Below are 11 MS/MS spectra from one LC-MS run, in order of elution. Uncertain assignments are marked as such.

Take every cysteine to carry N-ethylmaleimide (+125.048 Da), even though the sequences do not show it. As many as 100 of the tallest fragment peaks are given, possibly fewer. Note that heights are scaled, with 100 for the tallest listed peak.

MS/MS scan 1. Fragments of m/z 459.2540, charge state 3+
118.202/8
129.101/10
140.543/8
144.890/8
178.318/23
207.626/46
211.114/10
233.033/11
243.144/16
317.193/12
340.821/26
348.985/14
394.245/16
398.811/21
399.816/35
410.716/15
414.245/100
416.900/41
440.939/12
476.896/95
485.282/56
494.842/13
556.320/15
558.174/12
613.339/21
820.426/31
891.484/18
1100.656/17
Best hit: KPPAPASNGAAPAAR
ID confidence: 0.90
Fragment ions: 207.626 (y4²⁺), 243.144 (y5²⁺), 317.193 (y3), 394.245 (b4), 410.716 (b9²⁺), 414.245 (y4), 485.282 (y5), 556.320 (y6), 613.339 (y7), 820.426 (b9)

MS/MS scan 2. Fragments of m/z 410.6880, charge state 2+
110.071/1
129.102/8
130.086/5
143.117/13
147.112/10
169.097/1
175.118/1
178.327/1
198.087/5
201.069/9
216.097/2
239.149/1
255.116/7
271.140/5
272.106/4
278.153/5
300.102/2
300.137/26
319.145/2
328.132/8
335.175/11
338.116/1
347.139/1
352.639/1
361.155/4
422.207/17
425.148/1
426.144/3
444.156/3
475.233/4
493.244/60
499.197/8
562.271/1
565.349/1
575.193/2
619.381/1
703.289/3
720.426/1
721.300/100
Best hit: VCASGMK
ID confidence: 0.99
Fragment ions: 129.102 (y1-H2O), 130.086 (y1-NH3), 147.112 (y1), 198.087 (int ASG-H2O), 216.097 (int ASG), 272.106 (int CA-CO), 278.153 (y2), 300.102 (int CA), 300.137 (a2), 328.132 (b2), 335.175 (y3), 347.139 (int ASGM), 352.639 (y6-NH3²⁺), 361.155 (y6²⁺), 422.207 (y4), 444.156 (int CASG), 475.233 (y5-H2O), 493.244 (y5), 703.289 (y6-H2O), 721.300 (y6)

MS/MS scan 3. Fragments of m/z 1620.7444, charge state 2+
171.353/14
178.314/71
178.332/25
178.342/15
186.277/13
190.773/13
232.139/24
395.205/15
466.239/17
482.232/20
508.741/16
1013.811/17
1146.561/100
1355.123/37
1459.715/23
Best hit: [Acetyl]-AYQQGPAQGQQYYQQGQQPAQQQQAYGR
ID confidence: 0.60
Other candidates: anything else, probability 0.40
Fragment ions: 232.139 (y2), 395.205 (y3), 466.239 (y4), 482.232 (int PAQGQ), 1146.561 (y10), 1459.715 (y13)

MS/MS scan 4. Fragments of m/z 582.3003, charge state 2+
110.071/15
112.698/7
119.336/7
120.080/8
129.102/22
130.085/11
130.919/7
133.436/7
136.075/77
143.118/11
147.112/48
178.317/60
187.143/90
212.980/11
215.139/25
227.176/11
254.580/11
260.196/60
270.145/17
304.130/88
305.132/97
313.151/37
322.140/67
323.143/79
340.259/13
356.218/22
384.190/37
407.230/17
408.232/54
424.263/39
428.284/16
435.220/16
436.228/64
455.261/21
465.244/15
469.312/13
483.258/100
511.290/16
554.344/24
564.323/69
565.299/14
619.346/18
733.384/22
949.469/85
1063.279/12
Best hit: TLSENPDFLK
ID confidence: 0.99
Fragment ions: 120.080 (immonium F), 129.102 (y1-H2O), 130.085 (y1-NH3), 147.112 (y1), 187.143 (a2), 215.139 (b2), 260.196 (y2), 619.346 (y5), 733.384 (y6), 949.469 (y8)

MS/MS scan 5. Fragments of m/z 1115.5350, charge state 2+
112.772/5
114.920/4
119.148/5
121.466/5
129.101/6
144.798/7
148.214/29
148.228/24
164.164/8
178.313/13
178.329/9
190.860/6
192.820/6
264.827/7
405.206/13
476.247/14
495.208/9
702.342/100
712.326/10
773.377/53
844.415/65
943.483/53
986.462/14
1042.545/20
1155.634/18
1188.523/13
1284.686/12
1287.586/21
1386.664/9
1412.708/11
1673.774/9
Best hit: VADDGVNM[Oxidation]QELVVAAPEAGSNK
ID confidence: 0.90
Fragment ions: 129.101 (y1-H2O), 405.206 (y4), 476.247 (y5), 702.342 (y7), 773.377 (y8), 844.415 (y9), 943.483 (y10), 1042.545 (y11), 1155.634 (y12), 1188.523 (b11), 1284.686 (y13), 1287.586 (b12), 1386.664 (b13)

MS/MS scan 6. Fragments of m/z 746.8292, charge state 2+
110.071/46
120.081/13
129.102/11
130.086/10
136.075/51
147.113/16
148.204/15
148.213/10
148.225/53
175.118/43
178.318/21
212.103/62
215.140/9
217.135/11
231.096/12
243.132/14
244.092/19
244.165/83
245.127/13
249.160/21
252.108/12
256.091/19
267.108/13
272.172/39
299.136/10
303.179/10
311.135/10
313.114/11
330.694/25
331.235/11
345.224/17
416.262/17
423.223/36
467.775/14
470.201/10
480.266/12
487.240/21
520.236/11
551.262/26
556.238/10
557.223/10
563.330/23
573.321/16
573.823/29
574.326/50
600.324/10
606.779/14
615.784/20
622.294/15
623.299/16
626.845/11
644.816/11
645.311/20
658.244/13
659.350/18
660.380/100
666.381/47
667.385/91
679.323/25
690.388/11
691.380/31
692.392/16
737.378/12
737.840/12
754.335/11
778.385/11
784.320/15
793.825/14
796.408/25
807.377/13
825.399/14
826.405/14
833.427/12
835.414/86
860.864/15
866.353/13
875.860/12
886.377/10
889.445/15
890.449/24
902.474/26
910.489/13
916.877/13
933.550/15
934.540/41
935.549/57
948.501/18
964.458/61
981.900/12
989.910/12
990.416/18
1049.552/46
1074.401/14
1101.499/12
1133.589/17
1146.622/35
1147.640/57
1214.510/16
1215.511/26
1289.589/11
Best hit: FDEHEGVEMPFR
ID confidence: 0.99
Fragment ions: 110.071 (immonium H), 120.081 (immonium F), 175.118 (y1), 551.262 (y9²⁺), 606.779 (y10-H2O²⁺), 615.784 (y10²⁺), 658.244 (b5), 679.323 (y5), 778.385 (y6), 835.414 (y7), 964.458 (y8), 1074.401 (b9), 1101.499 (y9)

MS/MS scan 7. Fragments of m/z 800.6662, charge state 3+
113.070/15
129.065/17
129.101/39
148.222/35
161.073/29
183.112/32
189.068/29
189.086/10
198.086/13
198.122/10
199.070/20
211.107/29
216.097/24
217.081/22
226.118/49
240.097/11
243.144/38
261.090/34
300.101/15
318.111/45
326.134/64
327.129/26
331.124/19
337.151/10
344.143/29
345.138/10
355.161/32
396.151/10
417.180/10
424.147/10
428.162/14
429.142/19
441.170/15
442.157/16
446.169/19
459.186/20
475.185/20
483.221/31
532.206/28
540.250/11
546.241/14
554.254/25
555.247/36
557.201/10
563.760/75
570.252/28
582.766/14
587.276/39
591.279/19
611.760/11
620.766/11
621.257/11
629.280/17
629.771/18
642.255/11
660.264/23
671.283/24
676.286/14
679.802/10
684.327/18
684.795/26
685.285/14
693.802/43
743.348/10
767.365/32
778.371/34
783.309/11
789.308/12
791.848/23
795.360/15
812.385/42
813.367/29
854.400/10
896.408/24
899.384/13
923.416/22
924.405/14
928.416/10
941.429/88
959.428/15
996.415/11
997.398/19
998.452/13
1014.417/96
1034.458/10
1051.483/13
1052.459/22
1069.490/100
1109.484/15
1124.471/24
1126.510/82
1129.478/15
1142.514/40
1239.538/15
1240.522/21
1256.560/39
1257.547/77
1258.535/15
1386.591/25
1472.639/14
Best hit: GSYHGDTIGAMDACEGGVYSER
ID confidence: 0.60
Other candidates: anything else, probability 0.40
Fragment ions: 554.254 (y4), 767.365 (y7), 896.408 (y8), 959.428 (b10), 1124.471 (y9)

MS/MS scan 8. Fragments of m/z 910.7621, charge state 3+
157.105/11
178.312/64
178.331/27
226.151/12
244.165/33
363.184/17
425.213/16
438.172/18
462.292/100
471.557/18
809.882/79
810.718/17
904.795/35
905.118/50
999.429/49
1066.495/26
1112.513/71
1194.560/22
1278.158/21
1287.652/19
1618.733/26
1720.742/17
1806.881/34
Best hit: NADHFVEWIPNNVQTAHCDVAPK
ID confidence: 0.90
Fragment ions: 244.165 (y2), 425.213 (int PNNV), 438.172 (b4), 809.882 (y14²⁺), 999.429 (b8), 1066.495 (y9), 1112.513 (b9), 1194.560 (y10)

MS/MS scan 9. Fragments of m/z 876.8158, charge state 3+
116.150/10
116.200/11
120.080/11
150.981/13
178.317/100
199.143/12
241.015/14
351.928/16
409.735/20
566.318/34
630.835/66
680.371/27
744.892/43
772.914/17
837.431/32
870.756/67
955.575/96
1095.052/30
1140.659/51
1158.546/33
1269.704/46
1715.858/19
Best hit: VRHPTQVLAEEVEGQPTLAELLAK
ID confidence: 0.90
Fragment ions: 120.080 (b2-NH3²⁺), 409.735 (b7²⁺), 566.318 (b10²⁺), 630.835 (b11²⁺), 680.371 (b12²⁺), 744.892 (b13²⁺), 837.431 (b15²⁺), 955.575 (y9), 1140.659 (y11), 1269.704 (y12)

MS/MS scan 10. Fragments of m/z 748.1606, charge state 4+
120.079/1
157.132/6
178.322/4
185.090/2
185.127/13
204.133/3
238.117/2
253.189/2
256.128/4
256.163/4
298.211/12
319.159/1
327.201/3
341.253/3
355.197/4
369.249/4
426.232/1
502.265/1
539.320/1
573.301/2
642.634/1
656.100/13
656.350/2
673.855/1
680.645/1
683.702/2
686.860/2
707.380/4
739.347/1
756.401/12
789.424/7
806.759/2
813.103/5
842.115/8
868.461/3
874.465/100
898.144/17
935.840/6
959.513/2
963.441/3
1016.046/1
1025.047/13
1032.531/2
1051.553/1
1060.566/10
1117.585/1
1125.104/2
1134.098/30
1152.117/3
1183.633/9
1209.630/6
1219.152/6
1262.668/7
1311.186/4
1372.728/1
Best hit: IALAPSAVFAPRPPTQPFASIRPIGDDGK
ID confidence: 0.90
Fragment ions: 120.079 (immonium F), 157.132 (a2), 185.090 (int PS), 185.127 (b2), 204.133 (y2), 238.117 (int APS-H2O), 256.128 (int APS), 256.163 (int ALA), 298.211 (b3), 319.159 (y3), 341.253 (a4), 355.197 (int PSAV), 369.249 (b4), 502.265 (int PSAVF), 573.301 (int PSAVFA), 673.855 (y26⁴⁺), 683.702 (y19³⁺), 686.860 (y13²⁺), 707.380 (y20³⁺), 756.401 (y21³⁺), 789.424 (y22³⁺), 813.103 (y23³⁺), 842.115 (y24³⁺), 874.465 (y25³⁺), 898.144 (y26³⁺), 935.840 (y27³⁺), 959.513 (y28³⁺), 1016.046 (y19-H2O²⁺), 1025.047 (y19²⁺), 1051.553 (y20-H2O²⁺), 1060.566 (y20²⁺), 1125.104 (y21-H2O²⁺), 1134.098 (y21²⁺), 1183.633 (y22²⁺), 1219.152 (y23²⁺), 1262.668 (y24²⁺), 1311.186 (y25²⁺), 1372.728 (y13)

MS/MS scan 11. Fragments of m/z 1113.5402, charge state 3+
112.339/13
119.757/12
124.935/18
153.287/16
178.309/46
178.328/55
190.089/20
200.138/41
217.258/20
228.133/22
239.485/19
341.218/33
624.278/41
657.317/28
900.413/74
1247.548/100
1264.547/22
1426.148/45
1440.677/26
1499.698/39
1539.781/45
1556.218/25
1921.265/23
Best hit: NLLFGESGVLAHSDVPQVDLPSYQDHVMDR
ID confidence: 0.60
Other candidates: anything else, probability 0.40
Fragment ions: 200.138 (a2), 228.133 (b2), 341.218 (b3), 624.278 (y10²⁺), 657.317 (y5), 900.413 (y7), 1247.548 (y10), 1426.148 (y26²⁺), 1499.698 (y27²⁺), 1539.781 (b15), 1556.218 (y28²⁺)

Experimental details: Species in the dataset: Yarrowia lipolytica and Rhodotorula toruloides. Protease used: trypsin. Fragmentation mode: HCD.